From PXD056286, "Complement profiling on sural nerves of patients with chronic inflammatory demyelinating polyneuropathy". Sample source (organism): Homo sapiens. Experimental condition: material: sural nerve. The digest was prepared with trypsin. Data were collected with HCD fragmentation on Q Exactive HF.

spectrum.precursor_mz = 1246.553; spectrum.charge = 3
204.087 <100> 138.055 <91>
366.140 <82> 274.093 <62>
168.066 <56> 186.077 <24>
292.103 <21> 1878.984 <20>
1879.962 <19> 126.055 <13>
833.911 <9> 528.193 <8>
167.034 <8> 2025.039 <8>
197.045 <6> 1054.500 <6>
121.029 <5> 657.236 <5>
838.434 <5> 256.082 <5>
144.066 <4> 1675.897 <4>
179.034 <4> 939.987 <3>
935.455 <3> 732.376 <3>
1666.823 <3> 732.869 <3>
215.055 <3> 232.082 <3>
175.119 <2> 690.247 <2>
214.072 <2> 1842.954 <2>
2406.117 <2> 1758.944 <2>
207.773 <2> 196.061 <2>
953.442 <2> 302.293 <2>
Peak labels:
138.055  HexNAc fragment oxonium
144.066  HexNAc fragment oxonium
168.066  HexNAc-2H2O oxonium
175.119  y1
186.077  HexNAc-H2O oxonium
204.087  HexNAc oxonium
274.093  NeuAc-H2O oxonium
292.103  NeuAc oxonium
366.140  HexHexNAc oxonium
528.193  Hex2HexNAc oxonium
657.236  HexHexNAcNeuAc oxonium
732.376  y12^2
838.434  y6
935.455  y7-H2O
939.987  Y1^2
953.442  y7
1054.500  y8
1675.897  Y0
1878.984  Y1
2025.039  Y1+Fuc
2406.117  Y4
Possible peptides:
  VLPVN[+2059.7349]VTDYC[+57.0215]QLVR picked at isotope +2 | fairly confident
PTMs: an N-glycan of composition HexNAc4Hex5Fuc1NeuAc1 on N5 and carbamidomethylation on C10
Calculated monoisotopic mass: 3734.6113 Da
Intensity explained: 85%
Bonds covered: 5 of 13
Protein: Fibrillin-1 (FBN1, P35555)
Measured neutral mass: 3736.637 Da (M+2 peak)